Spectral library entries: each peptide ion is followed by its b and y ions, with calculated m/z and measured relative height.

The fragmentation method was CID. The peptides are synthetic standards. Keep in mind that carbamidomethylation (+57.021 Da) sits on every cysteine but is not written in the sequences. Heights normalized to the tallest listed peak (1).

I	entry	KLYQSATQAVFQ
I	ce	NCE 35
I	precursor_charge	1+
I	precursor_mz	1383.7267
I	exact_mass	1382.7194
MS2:
533.308/0.03 "b4"
620.340/0.02 "b5"
691.377/0.06 "b6"
764.394/0.01 "y7"
792.425/0.06 "b7"
851.426/0.01 "y8"
920.484/0.17 "b8"
979.484/0.03 "y9"
991.521/0.27 "b9"
1090.589/1.00 "b10"
1142.548/0.02 "y10"
1237.658/0.89 "b11"
1255.632/0.02 "y11"

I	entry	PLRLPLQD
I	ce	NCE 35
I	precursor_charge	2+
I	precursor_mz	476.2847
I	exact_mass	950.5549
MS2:
211.144/0.04 "b2"
262.103/0.09 "y2"
289.195/0.02 "b5^2+"
345.737/0.09 "b6^2+"
367.245/0.10 "b3"
375.187/0.02 "y3"
409.766/1.00 "b7^2+"
480.329/0.04 "b4"
577.382/0.02 "b5"
585.324/0.06 "y5"
690.466/0.29 "b6"
741.425/0.07 "y6"
818.525/0.02 "b7"
854.509/0.02 "y7"

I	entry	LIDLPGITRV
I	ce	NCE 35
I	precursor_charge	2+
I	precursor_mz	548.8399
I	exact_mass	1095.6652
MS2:
227.175/0.11 "b2"
274.187/0.01 "y2"
321.700/0.02 "y6^2+"
342.202/0.36 "b3"
375.235/0.06 "y3"
455.286/0.36 "b4"
488.319/0.01 "y4"
490.300/0.18 "b9^2+"
642.393/1.00 "y6"
722.445/0.03 "b7"
755.477/0.06 "y7"
870.504/0.39 "y8"

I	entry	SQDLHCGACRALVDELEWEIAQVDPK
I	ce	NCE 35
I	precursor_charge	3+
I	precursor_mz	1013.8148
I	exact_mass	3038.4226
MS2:
329.182/0.01 "y6^2+"
331.125/0.01 "b3"
359.193/0.05 "y3"
385.724/0.01 "y7^2+"
435.182/0.02 "b8^2+"
444.209/0.02 "b4"
458.261/0.04 "y4"
515.197/0.01 "b9^2+"
543.285/0.02 "y9^2+"
581.268/0.03 "b5"
586.320/0.04 "y5"
593.248/0.03 "b10^2+"
628.767/0.06 "b11^2+"
657.357/0.11 "y6"
664.348/0.02 "y11^2+"
685.309/0.09 "b12^2+"
728.870/0.03 "y12^2+"
734.843/0.16 "b13^2+"
741.298/0.07 "b6"
770.441/0.11 "y7"
786.383/0.02 "y13^2+"
792.356/0.16 "b14^2+"
798.320/0.04 "b7"
856.878/0.10 "b15^2+"
869.357/0.03 "b8"
892.459/0.04 "y15^2+"
899.483/0.12 "y8"
913.420/0.18 "b16^2+"
927.978/0.02 "y16^2+"
977.941/0.21 "b17^2+"
1006.028/0.08 "y17^2+"
1029.388/0.03 "b9"
1070.981/0.05 "b18^2+"
1085.563/0.15 "y9"
1135.502/0.16 "b19^2+"
1150.073/0.01 "y20^2+"
1185.489/0.02 "b10"
1192.044/0.25 "b20^2+"
1214.605/0.13 "y10"
1227.562/0.27 "b21^2+"
1230.088/0.07 "y21^2+"
1256.526/0.02 "b11"
1291.592/0.17 "b22^2+"
1298.618/0.05 "y22^2+"
1327.689/0.04 "y11"
1341.126/0.30 "b23^2+"
1355.160/0.01 "y23^2+"
1369.610/0.04 "b12"
1398.639/1.00 "b24^2+"
1456.732/0.10 "y12"
1468.678/0.02 "b13"
1571.759/0.04 "y13"
1583.705/0.05 "b14"
1670.827/0.02 "y14"
1712.748/0.01 "b15"
1954.875/0.02 "b17"

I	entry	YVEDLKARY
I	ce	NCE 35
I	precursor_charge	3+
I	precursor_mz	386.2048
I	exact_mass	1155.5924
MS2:
263.139/0.18 "b2"
269.161/0.02 "y4^2+"
325.703/1.00 "y5^2+"
392.182/0.01 "b3"
409.219/0.14 "y3"
410.216/0.02 "b7^2+"
447.738/0.97 "y7^2+"
497.272/0.60 "y8^2+"
507.209/0.27 "b4"
537.314/0.03 "y4"

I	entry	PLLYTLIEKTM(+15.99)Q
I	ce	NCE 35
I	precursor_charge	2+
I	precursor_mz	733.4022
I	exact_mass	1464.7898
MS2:
211.144/0.04 "b2"
294.112/0.07 "y2"
324.228/0.11 "b3"
487.292/0.11 "b4"
490.260/0.07 "y8^2+"
523.254/0.37 "y4"
586.850/0.07 "b10^2+"
588.339/0.22 "b5"
628.334/0.04 "y10^2+"
652.297/0.67 "y5"
660.368/0.11 "b11^2+"
684.876/0.22 "y11^2+"
701.423/1.00 "b6"
765.381/0.59 "y6"
814.507/0.33 "b7"
878.465/0.37 "y7"
943.550/0.30 "b8"
979.513/0.44 "y8"
1071.645/0.11 "b9"
1142.576/0.26 "y9"
1172.693/0.15 "b10"
1255.660/0.15 "y10"
1319.728/0.19 "b11"

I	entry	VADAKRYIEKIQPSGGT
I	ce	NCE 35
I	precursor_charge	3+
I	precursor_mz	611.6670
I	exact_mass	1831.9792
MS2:
286.140/0.06 "b3"
321.140/0.02 "y4"
357.177/0.03 "b4"
418.193/0.28 "y5"
459.264/0.05 "b8^2+"
485.272/0.02 "b5"
515.282/0.02 "y10^2+"
523.785/0.03 "b9^2+"
546.252/0.04 "y6"
587.833/0.09 "b10^2+"
596.814/0.02 "y11^2+"
641.373/0.02 "b6"
644.375/0.10 "b11^2+"
659.336/0.05 "y7"
674.865/0.06 "y12^2+"
708.404/0.96 "b12^2+"
738.912/0.11 "y13^2+"
756.930/0.10 "b13^2+"
774.431/0.36 "y14^2+"
787.431/0.05 "y8"
800.446/0.44 "b14^2+"
804.436/0.03 "b7"
828.957/0.31 "b15^2+"
831.944/1.00 "y15^2+"
857.468/0.69 "b16^2+"
867.463/0.35 "y16^2+"
916.473/0.07 "y9"
917.520/0.06 "b8"
1029.557/0.01 "y10"
1046.563/0.04 "b9"